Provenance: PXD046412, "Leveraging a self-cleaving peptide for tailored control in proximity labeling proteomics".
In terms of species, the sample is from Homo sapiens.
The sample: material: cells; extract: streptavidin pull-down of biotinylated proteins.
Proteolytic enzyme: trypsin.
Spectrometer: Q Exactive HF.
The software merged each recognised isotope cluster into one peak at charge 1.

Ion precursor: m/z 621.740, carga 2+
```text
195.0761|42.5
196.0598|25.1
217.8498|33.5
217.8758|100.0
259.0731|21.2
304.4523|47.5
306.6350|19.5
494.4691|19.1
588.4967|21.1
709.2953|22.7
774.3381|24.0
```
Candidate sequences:
1. EM[Oxidation]QENDASM[Oxidation]R, low, 60%
2. other, low, 40%
Assignments: 259.07 [b2-H2O], 709.30 [y6], 774.34 [y7-CH4SO]